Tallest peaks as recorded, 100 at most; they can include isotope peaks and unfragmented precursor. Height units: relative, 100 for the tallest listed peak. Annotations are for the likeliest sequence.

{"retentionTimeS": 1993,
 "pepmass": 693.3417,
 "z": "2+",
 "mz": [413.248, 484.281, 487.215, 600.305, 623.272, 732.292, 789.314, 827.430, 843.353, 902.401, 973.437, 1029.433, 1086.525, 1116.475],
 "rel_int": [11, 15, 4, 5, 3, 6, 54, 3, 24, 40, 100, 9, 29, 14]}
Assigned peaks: 732.29 is y5 | 789.31 is y6 +G | 902.40 is y7 +L | 973.44 is y8 +A | 487.22 is y8^2 | 1086.53 is y9 +I | 600.31 is y10^2 +L | 413.25 is b4 | 484.28 is b5 +A
Sequence: DALIALGC[+57.0215]MEHR
P(correct): 99%
Modifications: carbamidomethylation on C8 | Molecular formula: C57H96N18O18S2 | Calculated monoisotopic mass: 1384.6591 Da | Bonds covered: 6 of 11 | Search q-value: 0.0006 | Neutral mass: 1384.669 Da

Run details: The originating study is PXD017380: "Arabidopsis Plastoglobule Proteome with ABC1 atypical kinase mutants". Sample origin: Arabidopsis thaliana. The sample: strain: Col-0; time: 2.5 weeks growth; medium: soil, 16 hour photoperiod. Proteolytic enzyme: trypsin. Acquisition instrument: Q Exactive.